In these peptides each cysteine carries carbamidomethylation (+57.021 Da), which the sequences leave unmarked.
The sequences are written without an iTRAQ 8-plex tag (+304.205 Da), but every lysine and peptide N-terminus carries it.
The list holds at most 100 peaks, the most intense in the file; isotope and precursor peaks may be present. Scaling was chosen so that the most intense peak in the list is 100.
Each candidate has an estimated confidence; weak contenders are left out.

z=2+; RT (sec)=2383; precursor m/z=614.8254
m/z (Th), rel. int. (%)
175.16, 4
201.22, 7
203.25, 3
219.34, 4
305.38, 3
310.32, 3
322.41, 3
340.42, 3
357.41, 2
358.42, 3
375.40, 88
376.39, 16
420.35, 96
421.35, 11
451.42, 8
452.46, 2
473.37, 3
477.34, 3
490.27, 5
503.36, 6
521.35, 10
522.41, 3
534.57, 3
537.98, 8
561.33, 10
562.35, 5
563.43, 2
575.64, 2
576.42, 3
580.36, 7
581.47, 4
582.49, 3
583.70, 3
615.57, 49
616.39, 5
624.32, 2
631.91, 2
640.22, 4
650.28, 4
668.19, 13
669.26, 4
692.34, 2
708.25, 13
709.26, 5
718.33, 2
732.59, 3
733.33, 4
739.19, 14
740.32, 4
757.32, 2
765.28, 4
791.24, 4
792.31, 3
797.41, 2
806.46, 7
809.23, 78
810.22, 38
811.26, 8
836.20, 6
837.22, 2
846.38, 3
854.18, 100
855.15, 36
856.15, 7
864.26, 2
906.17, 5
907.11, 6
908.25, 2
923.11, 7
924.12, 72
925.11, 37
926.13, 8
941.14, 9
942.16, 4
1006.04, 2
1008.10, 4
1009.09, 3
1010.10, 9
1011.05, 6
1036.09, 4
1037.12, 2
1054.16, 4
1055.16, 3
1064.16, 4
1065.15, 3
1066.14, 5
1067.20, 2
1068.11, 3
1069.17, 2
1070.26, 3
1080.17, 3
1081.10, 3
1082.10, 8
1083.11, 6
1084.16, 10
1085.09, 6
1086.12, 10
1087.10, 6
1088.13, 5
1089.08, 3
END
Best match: DTFADSLR
Est. probability: 99%
Elemental formula: C46[13C]7H85N14[15N]O18; Monoisotopic mass: 1227.6402 Da; Precursor mass error: -3.2 ppm; Matched intensity: 56%; Bonds covered: 6 of 7; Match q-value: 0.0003; Stretches of unproven order: L7-R8
Peak assignments: 375.40 [y3+] | 376.39 [y3+ isotope] | 420.35 [b1+] | 421.35 [b1+ isotope] | 490.27 [y4+] | 521.35 [b2+] | 522.41 [b2+ isotope] | 561.33 [y5+] | 562.35 [y5+ isotope] | 640.22 [a3+] | 650.28 [b3-H2O+] | 668.19 [b3+] | 669.26 [b3+ isotope] | 708.25 [y6+] | 709.26 [y6+ isotope] | 739.19 [b4+] | 740.32 [b4+ isotope] | 791.24 [y7-H2O+] | 809.23 [y7+] | 810.22 [y7+ isotope] | 836.20 [b5-H2O+] | 837.22 [b5-H2O+ isotope] | 854.18 [b5+] | 855.15 [b5+ isotope] | 941.14 [b6+] | 942.16 [b6+ isotope]

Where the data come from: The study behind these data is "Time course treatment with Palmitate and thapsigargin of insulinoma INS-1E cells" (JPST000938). The specimen is from Rattus rattus. Conditions of this sample: material: INS-1E insulinoma cells; strain: INS-1E. Digest: trypsin. MS/MS on LTQ Orbitrap Velos, fragmentation by CID. Low-resolution MS/MS; allow 0.5 m/z on fragment masses.